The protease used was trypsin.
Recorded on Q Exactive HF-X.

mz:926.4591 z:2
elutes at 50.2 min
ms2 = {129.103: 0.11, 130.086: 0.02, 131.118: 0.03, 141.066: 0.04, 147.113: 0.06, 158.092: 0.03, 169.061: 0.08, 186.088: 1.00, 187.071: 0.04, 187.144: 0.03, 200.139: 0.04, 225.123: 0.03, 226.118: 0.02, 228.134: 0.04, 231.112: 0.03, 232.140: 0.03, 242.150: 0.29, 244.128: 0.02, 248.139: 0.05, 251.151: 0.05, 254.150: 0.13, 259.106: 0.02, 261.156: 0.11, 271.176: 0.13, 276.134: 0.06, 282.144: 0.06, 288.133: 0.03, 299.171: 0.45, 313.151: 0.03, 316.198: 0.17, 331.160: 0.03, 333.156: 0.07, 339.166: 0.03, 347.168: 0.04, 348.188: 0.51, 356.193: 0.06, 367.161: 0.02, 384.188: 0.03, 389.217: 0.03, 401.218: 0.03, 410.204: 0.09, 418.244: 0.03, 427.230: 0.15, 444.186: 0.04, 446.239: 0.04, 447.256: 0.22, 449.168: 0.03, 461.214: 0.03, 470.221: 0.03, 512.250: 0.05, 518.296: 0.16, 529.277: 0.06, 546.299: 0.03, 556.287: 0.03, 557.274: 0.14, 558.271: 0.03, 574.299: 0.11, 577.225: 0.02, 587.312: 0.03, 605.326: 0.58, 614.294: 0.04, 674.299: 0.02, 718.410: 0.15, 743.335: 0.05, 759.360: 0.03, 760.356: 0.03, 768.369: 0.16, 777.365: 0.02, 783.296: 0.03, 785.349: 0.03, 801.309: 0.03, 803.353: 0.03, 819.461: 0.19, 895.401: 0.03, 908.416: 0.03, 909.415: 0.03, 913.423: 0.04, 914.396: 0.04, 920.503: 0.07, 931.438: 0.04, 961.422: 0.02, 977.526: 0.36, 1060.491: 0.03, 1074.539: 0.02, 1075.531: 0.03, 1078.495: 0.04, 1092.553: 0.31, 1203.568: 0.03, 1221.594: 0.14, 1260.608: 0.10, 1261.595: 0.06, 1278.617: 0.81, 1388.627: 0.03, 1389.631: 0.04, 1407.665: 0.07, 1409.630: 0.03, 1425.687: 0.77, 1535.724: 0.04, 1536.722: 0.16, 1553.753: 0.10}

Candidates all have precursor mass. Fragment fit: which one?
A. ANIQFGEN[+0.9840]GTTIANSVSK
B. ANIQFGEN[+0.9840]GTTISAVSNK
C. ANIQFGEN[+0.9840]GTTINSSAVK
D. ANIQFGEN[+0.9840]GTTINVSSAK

B fits best. Matched fragment ions of the b and y series: 17 for A, 20 for B, 18 for C and 17 for D.

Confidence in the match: near certain, 99%
Annotated peaks: 129.103 y1-H2O | 130.086 y1-NH3 | 147.113 y1 | 158.092 a2 | 169.061 b2-NH3 | 186.088 b2 | 187.071 int(GE) | 200.139 int(NI-CO) | 228.134 int(NI) | 242.150 int(IQ) | 244.128 y2-NH3 | 248.139 int(QF-CO) | 261.156 y2 | 271.176 a3 | 276.134 int(QF) | 282.144 b3-NH3 | 299.171 b3 | 331.160 y3-NH3 | 333.156 int(QFG) | 348.188 y3 | 356.193 int(NIQ) | 389.217 int(IQF) | 410.204 b4-NH3 | 427.230 b4 | 446.239 int(IQFG) | 447.256 y4 | 449.168 int(FGEN[+0.9840]) | 518.296 y5 | 546.299 a5 | 556.287 b5-H2O | 557.274 b5-NH3 | 574.299 b5 | 587.312 y6-H2O | 605.326 y6 | 614.294 b6-NH3 | 718.410 y7 | 743.335 b7-NH3 | 760.356 b7 | 768.369 y15-H2O²⁺ | 819.461 y8 | 914.396 b9-H2O | 920.503 y9 | 977.526 y10 | 1074.539 y11-H2O | 1075.531 y11-NH3 | 1092.553 y11 | 1221.594 y12 | 1260.608 y13-H2O | 1261.595 y13-NH3 | 1278.617 y13 | 1388.627 b14-NH3 | 1389.631 b14-NH3+i | 1407.665 y14-H2O | 1425.687 y14 | 1535.724 y15-H2O | 1536.722 y15-NH3 | 1553.753 y15